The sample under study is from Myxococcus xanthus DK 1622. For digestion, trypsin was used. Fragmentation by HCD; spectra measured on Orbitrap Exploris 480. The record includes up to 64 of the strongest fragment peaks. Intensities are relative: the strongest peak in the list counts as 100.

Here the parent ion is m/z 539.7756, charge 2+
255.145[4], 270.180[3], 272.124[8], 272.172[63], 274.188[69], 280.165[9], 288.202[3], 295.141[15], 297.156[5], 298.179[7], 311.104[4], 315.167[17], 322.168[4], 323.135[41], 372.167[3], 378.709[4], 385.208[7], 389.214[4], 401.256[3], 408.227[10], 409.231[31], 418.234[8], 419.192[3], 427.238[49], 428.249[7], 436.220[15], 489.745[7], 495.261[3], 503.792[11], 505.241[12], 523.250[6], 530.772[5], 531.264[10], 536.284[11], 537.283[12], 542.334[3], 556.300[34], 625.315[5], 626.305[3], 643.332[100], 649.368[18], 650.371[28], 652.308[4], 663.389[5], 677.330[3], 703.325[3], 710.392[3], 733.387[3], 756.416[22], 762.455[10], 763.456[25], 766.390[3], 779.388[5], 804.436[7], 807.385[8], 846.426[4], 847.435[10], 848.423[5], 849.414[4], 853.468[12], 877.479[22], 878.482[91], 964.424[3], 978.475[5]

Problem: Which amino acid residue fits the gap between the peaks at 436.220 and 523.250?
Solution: A gap of 87.030 fits serine (S), residue mass 87.032.

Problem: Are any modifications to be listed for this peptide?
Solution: Yes. The peptide carries the following: cyclisation to pyroglutamate on the N-terminus.

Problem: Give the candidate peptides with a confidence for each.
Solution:
  [Gln->pyro-Glu]-QNPLSFHPR 99%

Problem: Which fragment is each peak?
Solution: 255.145 (y2-NH3), 272.172 (y2), 295.141 (a3), 322.168 (y5++), 323.135 (b3), 372.167 (internal SFH), 378.709 (y6++), 408.227 (a4), 409.231 (y3), 418.234 (y7-H2O++), 419.192 (b4-NH3), 427.238 (y7++), 436.220 (b4), 505.241 (b5-H2O), 523.250 (b5), 530.772 (p-H2O++), 531.264 (p-NH3++), 556.300 (y4), 625.315 (y5-H2O), 626.305 (y5-NH3), 643.332 (y5), 652.308 (b6-H2O), 756.416 (y6), 779.388 (a7), 807.385 (b7), 853.468 (y7)
Probable second peptide in the scan: AKDILFDVR, 2+, precursor 538.81. Ions: 274.188 (y2), 315.167 (b3), 389.214 (y3), 428.249 (b4), 536.284 (y4), 649.368 (y5), 762.455 (y6), 877.479 (y7)